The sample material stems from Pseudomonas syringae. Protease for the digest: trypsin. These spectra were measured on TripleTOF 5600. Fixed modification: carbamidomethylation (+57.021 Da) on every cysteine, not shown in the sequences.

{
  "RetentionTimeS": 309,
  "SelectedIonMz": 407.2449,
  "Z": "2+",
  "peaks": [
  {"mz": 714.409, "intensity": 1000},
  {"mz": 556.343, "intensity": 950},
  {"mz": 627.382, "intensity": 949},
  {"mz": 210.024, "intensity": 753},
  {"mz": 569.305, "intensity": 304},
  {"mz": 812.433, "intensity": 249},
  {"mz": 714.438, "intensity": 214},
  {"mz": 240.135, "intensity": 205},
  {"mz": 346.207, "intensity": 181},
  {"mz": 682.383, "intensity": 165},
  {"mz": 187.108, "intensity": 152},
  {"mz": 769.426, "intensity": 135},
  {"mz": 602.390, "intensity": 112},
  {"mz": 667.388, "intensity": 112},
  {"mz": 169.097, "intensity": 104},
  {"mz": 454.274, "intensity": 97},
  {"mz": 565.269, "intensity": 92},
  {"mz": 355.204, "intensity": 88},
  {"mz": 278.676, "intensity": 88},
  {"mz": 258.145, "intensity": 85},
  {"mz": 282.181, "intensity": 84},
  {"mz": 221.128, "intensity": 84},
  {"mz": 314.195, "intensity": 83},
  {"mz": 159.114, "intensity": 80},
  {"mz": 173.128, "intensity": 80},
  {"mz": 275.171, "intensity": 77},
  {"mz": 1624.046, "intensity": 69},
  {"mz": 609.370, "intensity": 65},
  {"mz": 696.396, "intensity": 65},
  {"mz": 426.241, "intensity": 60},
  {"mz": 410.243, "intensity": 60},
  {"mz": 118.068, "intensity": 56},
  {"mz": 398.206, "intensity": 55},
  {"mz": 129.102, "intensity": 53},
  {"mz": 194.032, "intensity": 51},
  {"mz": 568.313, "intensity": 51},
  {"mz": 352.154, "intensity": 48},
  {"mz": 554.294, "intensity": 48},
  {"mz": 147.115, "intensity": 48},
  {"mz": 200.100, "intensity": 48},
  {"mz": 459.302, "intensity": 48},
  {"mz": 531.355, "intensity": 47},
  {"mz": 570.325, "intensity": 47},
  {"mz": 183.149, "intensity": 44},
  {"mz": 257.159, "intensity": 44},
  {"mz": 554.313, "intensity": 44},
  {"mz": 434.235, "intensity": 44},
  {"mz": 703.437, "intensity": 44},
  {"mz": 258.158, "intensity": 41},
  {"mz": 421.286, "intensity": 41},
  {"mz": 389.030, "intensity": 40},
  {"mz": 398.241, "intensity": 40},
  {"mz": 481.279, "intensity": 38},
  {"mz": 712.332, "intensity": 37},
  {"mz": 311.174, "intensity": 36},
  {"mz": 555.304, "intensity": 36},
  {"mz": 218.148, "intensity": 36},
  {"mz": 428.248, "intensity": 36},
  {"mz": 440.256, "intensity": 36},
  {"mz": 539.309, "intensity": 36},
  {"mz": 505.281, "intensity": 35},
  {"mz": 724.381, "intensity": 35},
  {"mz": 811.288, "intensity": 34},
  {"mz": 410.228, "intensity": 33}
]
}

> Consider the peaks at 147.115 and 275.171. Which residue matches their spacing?
The spacing comes out at 128.056. That corresponds to glutamine (Q), residue mass 128.059.

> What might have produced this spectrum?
{"VSAPIAQK": 0.99}

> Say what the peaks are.
- 714.41: y7
- 556.34: y5
- 627.38: y6
- 240.14: b3-H2O
- 346.21: y3
- 187.11: b2
- 667.39: b7
- 169.10: b2-H2O
- 355.20: b4
- 278.68: y5++
- 258.15: b3
- 282.18: internal-API
- 314.20: y6++
- 159.11: a2
- 275.17: y2
- 696.40: y7-H2O
- 129.10: y1-H2O
- 147.12: y1
- 257.16: y2-H2O
- 398.24: prec-H2O++
- 539.31: b6

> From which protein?
Chaperone protein DnaK (dnaK, Q4ZNP7), residues 594 to 601.

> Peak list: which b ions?
b2, b3, b4, b6 and b7.